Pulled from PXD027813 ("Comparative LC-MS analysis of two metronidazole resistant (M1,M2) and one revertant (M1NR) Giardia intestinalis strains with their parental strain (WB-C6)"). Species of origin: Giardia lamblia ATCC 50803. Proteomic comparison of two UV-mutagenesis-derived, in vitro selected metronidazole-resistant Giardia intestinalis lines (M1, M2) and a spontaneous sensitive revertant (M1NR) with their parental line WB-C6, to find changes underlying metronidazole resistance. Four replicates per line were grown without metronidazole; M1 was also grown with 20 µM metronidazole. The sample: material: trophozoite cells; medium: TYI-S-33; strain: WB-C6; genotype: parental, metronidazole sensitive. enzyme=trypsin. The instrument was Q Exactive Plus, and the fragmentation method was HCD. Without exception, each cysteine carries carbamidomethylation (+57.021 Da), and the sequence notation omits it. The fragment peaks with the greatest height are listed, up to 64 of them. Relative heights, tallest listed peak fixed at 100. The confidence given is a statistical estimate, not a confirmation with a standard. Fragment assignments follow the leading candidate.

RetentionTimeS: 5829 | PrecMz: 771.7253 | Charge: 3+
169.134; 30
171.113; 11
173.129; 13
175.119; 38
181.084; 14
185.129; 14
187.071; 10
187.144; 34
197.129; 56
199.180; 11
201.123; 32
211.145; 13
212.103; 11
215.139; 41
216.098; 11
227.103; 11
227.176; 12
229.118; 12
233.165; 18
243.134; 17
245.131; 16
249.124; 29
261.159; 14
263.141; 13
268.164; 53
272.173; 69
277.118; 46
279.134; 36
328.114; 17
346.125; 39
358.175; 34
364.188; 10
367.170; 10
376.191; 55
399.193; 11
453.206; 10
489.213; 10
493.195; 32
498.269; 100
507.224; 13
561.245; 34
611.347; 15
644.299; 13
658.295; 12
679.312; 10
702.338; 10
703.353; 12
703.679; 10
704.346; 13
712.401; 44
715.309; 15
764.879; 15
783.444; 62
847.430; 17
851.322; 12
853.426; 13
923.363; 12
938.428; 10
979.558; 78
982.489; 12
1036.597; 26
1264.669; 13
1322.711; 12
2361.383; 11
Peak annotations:
mz,ion
175.119,y1
272.173,y2
498.269,y4
611.347,y5
712.401,y6
783.444,y7
979.558,y9
1036.597,y10
1264.669,y12
847.430,y17 2+
277.118,b2
376.191,b3
507.224,b4
358.175,b3-H2O
489.213,b4-H2O
249.124,a2
169.134,PV-CO internal
171.113,VA internal
187.144,TL-CO internal
197.129,PV internal
211.145,LP internal
215.139,TL internal
227.103,PE internal
245.131,ML internal
268.164,PVA internal
Proposed peptides:
1. EFVMLPSTSGPMGPVATLPEPR [near certain, 99%]
Modifications: none
Mass error: -0.2 ppm
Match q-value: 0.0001
Protein match: Ribosome biogenesis regulatory protein (GL50803_0011984, A8BZ40)
Position in protein: 45-66
Taxon: Giardia intestinalis
Precursor neutral mass: 2312.154 Da